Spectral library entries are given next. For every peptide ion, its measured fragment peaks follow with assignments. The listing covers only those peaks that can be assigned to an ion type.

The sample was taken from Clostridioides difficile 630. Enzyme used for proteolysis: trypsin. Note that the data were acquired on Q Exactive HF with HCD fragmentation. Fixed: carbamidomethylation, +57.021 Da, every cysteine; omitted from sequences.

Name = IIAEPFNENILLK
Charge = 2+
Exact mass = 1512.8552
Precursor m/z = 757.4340
mz,RA,annotation
120.081,24,immonium F
129.103,17,y1-H2O+
130.087,5,y1-NH3+
147.114,13,y1+
185.129,14,internal IA
199.181,100,a2+
201.088,16,internal AE
217.134,13,internal PF-CO
227.176,58,b2+
245.129,6,internal PF
260.196,5,y2+
298.213,33,b3+
314.172,6,internal IAE
373.279,4,y3+
454.301,5,internal NILL
544.312,13,y9++
544.817,14,y9++ isotope
600.407,7,y5+
602.258,11,internal PFNEN
715.343,15,internal PFNENI
843.492,10,y7+
990.561,5,y8+
1087.616,47,y9+
1287.700,22,y11+
END
Confidence: 99%

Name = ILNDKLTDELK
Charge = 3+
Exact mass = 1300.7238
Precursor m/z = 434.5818
mz,RA,annotation
129.103,100,y1-H2O+
130.087,49,y1-NH3+
147.113,77,y1+
199.181,65,a2+
227.177,11,b2+
244.130,14,internal DK
260.197,50,y2+
346.126,13,internal TDE
371.231,16,y3-H2O+
389.240,14,y3+
438.234,17,b4-H2O+
459.207,14,internal LTDE
471.256,11,internal LNDK
481.266,13,y8++
504.271,6,y4+
529.775,7,y9-NH3++
538.285,31,y9++
594.830,36,y10++
605.313,49,y5+
718.397,56,y6+
846.495,19,y7+
961.525,21,y8+
1075.560,14,y9+
END
Confidence: 99%

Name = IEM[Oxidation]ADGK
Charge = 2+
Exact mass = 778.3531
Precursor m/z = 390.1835
mz,RA,annotation
102.055,10,immonium E
129.103,91,y1-H2O+
130.086,37,y1-NH3+
147.113,36,y1+
186.124,9,y2-H2O+
204.135,100,y2+
215.139,79,a2+
219.080,17,internal M[Oxidation]A
243.133,31,b2+
319.161,46,y3+
334.108,6,internal M[Oxidation]AD
473.235,58,y5-CH4SO+
537.234,59,y5+
602.275,62,y6-CH4SO+
648.268,24,y6-H2O+
666.278,73,y6+
END
Confidence: 99%

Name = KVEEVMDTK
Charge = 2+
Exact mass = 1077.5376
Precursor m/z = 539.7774
mz,RA,annotation
101.108,5,a1+
104.054,6,immonium M
129.103,100,y1-H2O+
130.087,18,y1-NH3+
147.113,26,y1+
230.150,6,y2-H2O+
248.161,44,y2+
358.160,12,internal VEE
363.191,6,y3+
494.227,7,y4+
531.265,6,parent-NH3++
585.331,3,b5+
593.296,5,y5+
722.341,6,y6+
831.394,11,b7+
833.373,6,y7-H2O+
851.381,23,y7+
950.444,13,y8+
END
Confidence: 99%

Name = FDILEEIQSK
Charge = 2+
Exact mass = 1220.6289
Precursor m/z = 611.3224
mz,RA,annotation
120.081,100,immonium F
129.103,18,y1-H2O+
147.113,6,y1+
234.145,22,y2+
235.108,34,a2+
243.134,16,internal LE
259.092,6,internal EE
263.103,65,b2+
344.192,14,y3-H2O+
345.178,18,y3-NH3+
362.204,21,y3+
372.179,19,internal LEE
376.187,18,b3+
475.289,25,y4+
485.261,12,internal ILEE
604.329,28,y5+
715.362,7,y6-H2O+
733.374,63,y6+
846.456,62,y7+
959.534,22,y8+
1074.575,13,y9+
END
Confidence: 99%